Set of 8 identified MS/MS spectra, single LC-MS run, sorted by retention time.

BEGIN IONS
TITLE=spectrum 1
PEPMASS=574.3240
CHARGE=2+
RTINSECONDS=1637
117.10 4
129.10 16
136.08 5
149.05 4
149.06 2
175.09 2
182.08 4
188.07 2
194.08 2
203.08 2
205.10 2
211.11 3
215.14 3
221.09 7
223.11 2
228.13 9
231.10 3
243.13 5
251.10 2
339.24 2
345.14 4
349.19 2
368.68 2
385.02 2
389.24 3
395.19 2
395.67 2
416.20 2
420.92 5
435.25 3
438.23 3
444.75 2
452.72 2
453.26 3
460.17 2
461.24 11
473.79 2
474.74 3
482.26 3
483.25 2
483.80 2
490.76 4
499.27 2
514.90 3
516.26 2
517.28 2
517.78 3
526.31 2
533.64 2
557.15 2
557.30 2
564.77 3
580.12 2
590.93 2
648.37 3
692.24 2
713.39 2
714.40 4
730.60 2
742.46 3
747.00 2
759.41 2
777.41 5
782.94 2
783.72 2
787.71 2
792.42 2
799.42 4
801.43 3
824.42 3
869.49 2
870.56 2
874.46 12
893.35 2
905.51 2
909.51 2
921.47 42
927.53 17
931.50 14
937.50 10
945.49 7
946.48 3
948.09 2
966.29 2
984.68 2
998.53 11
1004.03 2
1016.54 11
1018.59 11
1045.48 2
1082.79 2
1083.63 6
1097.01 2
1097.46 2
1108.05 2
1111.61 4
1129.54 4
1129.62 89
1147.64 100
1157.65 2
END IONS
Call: ELKEKMKEL
Chance of being right: 90%
Other candidates: none in contention
Calculated mass: 1146.6318 Da
Error: +1.4 ppm
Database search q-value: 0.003
Order taken from the database: K5-M6, K7-E8
Interpreted peaks:
  215.14 a2
  243.13 b2
  389.24 y3
  435.25 b7-H2O 2+
  444.75 y7-NH3 2+
  453.26 y7 2+
  482.26 b4-H2O
  648.37 y5
  777.41 y6
  869.49 b7-H2O
  905.51 y7
  998.53 b8-H2O
  1016.54 b8
  1018.59 y8
  1147.64 precursor

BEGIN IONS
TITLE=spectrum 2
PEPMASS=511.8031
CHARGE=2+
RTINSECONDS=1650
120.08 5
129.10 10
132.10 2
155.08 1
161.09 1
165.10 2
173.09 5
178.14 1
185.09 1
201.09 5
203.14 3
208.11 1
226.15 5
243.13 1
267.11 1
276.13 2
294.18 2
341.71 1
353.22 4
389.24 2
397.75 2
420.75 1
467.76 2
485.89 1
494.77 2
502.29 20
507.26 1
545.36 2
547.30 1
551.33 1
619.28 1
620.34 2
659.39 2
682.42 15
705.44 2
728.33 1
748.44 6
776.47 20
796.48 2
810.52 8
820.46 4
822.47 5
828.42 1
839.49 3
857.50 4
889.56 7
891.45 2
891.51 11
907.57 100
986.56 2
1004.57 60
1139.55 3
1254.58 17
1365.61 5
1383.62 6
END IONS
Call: DPKHKTLAL
Chance of being right: 99%
Other candidates: none in contention
Calculated mass: 1021.5920 Da
Error: -0.4 ppm
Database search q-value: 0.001
Order taken from the database: K5-L7
Interpreted peaks:
  132.10 y1
  185.09 a2
  203.14 y2
  226.15 PK internal
  341.71 y6 2+
  545.36 y5
  682.42 y6
  705.44 PKHKTL internal
  810.52 y7
  820.46 b7
  889.56 y8-H2O
  891.51 b8
  907.57 y8

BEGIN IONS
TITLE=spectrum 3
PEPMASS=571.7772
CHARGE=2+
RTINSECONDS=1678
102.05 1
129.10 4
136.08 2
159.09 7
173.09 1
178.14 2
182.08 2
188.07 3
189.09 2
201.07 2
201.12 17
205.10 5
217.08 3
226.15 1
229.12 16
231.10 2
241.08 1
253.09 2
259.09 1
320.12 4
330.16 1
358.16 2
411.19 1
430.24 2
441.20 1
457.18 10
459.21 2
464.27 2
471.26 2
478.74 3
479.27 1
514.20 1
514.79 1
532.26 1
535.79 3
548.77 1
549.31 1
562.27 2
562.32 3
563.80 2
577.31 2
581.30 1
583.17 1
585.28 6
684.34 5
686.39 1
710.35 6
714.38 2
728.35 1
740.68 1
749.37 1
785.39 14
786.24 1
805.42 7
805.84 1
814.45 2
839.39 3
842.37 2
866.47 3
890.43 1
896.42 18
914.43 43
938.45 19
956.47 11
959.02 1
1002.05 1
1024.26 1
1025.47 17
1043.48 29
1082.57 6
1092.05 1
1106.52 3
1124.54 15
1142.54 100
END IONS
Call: VEETVKHDW
Chance of being right: 99%
Other candidates: none in contention
Calculated mass: 1141.5404 Da
Error: -0.5 ppm
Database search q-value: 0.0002
Order taken from the database: none
Interpreted peaks:
  102.05 imm(E)
  159.09 imm(W)
  201.12 a2
  205.10 y1
  229.12 b2
  231.10 ET internal
  241.08 EE-H2O internal
  253.09 HD internal
  259.09 EE internal
  320.12 y2
  330.16 a3
  358.16 b3
  441.20 b4-H2O
  457.18 y3
  459.21 b4
  585.28 y4
  684.34 y5
  785.39 y6
  805.42 b7-H2O
  896.42 y7-H2O
  914.43 y7
  938.45 b8
  1025.47 y8-H2O
  1043.48 y8
  1142.54 precursor

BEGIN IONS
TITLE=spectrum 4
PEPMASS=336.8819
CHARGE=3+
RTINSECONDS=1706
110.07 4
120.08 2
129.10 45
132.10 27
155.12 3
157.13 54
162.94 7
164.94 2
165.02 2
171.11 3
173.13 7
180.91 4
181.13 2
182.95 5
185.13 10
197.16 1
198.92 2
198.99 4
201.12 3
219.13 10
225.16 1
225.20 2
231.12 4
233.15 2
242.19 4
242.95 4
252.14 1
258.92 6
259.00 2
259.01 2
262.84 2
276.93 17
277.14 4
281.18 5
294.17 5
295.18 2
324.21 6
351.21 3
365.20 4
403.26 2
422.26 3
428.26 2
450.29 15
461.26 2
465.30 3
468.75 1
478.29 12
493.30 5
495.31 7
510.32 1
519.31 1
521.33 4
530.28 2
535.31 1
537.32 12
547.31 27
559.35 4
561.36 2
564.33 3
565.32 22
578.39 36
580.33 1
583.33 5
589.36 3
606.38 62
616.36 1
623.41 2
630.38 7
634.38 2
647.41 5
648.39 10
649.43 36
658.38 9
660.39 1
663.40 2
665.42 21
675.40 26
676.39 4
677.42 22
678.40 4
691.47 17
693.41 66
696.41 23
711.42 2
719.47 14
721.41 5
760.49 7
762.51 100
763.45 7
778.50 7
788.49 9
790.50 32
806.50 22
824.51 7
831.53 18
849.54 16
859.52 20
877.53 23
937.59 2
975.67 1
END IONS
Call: ALKHRALSL
Chance of being right: 99%
Other candidates: none in contention
Calculated mass: 1007.6240 Da
Error: -0.1 ppm
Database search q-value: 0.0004
Order taken from the database: none
Interpreted peaks:
  110.07 imm(H)
  132.10 y1
  157.13 a2
  185.13 b2
  201.12 y2-H2O
  219.13 y2
  295.18 b5-NH3 2+
  365.20 HRA internal
  403.26 y4
  422.26 KHR internal
  428.26 RALS internal
  478.29 HRAL internal
  493.30 KHRA internal
  559.35 y5
  578.39 a5
  589.36 b5-NH3
  606.38 b5
  660.39 b6-NH3
  677.42 b6
  678.40 y6-H2O
  696.41 y6
  762.51 a7
  790.50 b7
  806.50 y7-H2O
  824.51 y7
  849.54 a8
  859.52 b8-H2O
  877.53 b8
  937.59 y8

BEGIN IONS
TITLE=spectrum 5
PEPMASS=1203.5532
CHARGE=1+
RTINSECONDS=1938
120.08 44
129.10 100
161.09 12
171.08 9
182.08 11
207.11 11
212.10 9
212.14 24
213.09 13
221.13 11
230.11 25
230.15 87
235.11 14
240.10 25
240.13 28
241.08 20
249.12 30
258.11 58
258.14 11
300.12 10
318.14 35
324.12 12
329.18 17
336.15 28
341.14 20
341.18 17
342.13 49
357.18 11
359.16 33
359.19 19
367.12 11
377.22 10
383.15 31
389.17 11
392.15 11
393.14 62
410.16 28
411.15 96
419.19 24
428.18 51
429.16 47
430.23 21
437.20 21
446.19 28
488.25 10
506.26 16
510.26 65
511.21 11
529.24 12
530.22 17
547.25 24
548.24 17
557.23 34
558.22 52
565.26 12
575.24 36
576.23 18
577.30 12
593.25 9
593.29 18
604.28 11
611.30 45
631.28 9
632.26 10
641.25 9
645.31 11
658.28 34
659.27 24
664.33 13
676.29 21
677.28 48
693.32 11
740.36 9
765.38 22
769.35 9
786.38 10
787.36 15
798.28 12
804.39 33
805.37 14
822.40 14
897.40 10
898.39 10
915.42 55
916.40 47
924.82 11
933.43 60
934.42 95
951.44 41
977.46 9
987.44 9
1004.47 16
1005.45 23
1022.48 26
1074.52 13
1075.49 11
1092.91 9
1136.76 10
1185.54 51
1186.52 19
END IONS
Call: QETSFTKEAY
Chance of being right: 99%
Other candidates: none in contention
Calculated mass: 1202.5455 Da
Error: +0.3 ppm
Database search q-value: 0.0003
Order taken from the database: none
Interpreted peaks:
  120.08 imm(F)
  182.08 y1
  230.11 a2
  235.11 y2-H2O
  258.11 b2
  318.14 TSF-H2O internal
  329.18 KEA internal
  336.15 TSF internal
  341.18 TKE-H2O internal
  359.16 b3
  359.19 TKE internal
  377.22 FTK internal
  430.23 TKEA internal
  437.20 TSFT internal
  446.19 b4
  506.26 FTKE internal
  510.26 y4
  565.26 a5
  575.24 b5-H2O
  576.23 b5-NH3
  593.25 b5
  593.29 y5-H2O
  611.30 y5
  676.29 b6-H2O
  677.28 b6-NH3
  740.36 y6-H2O
  804.39 b7-H2O
  805.37 b7-NH3
  822.40 b7
  933.43 b8-H2O
  934.42 b8-NH3
  951.44 b8
  1004.47 b9-H2O
  1005.45 b9-NH3
  1022.48 b9
  1075.49 y9
  1185.54 precursor-H2O
  1186.52 precursor-NH3

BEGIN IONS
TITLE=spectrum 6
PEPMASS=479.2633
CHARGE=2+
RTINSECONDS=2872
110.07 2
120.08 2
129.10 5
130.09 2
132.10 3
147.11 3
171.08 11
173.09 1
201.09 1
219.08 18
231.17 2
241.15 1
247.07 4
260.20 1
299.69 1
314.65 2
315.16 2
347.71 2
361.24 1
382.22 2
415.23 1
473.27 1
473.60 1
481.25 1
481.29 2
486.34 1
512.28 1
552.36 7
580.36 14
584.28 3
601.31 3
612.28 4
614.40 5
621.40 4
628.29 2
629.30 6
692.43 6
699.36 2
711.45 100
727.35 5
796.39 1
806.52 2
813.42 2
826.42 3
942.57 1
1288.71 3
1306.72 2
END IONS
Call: DMPQRVVL
Chance of being right: 99%
Other candidates: none in contention
Calculated mass: 956.5113 Da
Error: +0.7 ppm
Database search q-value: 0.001
Order taken from the database: D1-M2
Interpreted peaks:
  132.10 y1
  219.08 a2
  231.17 y2
  247.07 b2
  314.65 b5 2+
  347.71 y6-NH3 2+
  382.22 PQR internal
  481.29 PQRV internal
  486.34 y4
  580.36 PQRVV internal
  614.40 y5
  628.29 b5
  699.36 a6
  711.45 y6
  727.35 b6
  826.42 b7
Likely co-fragmented peptide: KEFSHIAFLTIK, 3+, precursor 478.61. Ions: y1 147.11, y2 260.20, y3 361.24, y5 621.40, b5 629.30, y6 692.43, b7 813.42, y8 942.57

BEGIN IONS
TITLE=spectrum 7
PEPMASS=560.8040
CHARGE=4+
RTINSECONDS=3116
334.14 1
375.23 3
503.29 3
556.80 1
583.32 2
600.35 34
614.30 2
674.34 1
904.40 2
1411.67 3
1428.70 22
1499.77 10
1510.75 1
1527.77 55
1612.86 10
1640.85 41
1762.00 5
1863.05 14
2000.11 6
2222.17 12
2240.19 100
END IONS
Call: (-17.03)-QEHTYRVVRFEVIPQSIR
Chance of being right: 90%
Other candidates: none in contention
Calculated mass: 2239.1862 Da
Error: +0.3 ppm
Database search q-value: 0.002
Order taken from the database: Q1-E2, Y5-E11, S16-R18
Interpreted peaks:
  375.23 y3
  503.29 y4
  583.32 y5-NH3
  600.35 y5
  1411.67 b11-NH3
  1428.70 b11
  1499.77 a12
  1527.77 b12
  1612.86 a13
  1640.85 b13
  1762.00 y14
  1863.05 y15
  2000.11 y16
  2240.19 precursor

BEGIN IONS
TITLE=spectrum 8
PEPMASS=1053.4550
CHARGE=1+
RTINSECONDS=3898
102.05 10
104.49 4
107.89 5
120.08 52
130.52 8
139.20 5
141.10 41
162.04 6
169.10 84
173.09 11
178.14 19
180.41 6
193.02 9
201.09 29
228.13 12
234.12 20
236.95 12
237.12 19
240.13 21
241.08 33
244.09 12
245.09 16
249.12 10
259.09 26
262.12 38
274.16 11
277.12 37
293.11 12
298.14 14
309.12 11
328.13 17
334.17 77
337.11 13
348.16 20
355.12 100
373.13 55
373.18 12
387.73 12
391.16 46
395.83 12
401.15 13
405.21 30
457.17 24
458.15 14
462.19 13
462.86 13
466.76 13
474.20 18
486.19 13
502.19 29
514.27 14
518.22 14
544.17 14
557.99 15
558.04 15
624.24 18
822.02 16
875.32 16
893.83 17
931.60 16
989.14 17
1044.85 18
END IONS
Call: EENFEAPAF
Chance of being right: 99%
Other candidates: none in contention
Calculated mass: 1052.4451 Da
Error: +2.5 ppm
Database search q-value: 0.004
Order taken from the database: F4-E5, A8-F9
Interpreted peaks:
  102.05 a1
  120.08 imm(F)
  237.12 y2
  240.13 APA internal
  259.09 b2
  298.14 EAP internal
  334.17 y3
  348.16 FEA internal
  373.13 b3
  391.16 ENF internal
  405.21 y4
  462.19 NFEA internal
  502.19 b4-H2O

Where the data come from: The sample was sourced from Homo sapiens. Experimental condition: strain: C8166; material: T cell line cells; treatment: HIV-1 IIIB infection; extract: HLA class I-bound peptides (W6/32 immunoprecipitation). The peptides under study were measured in the absence of a protease digestion step. The mass spectrometer used for acquisition was Orbitrap Fusion Lumos.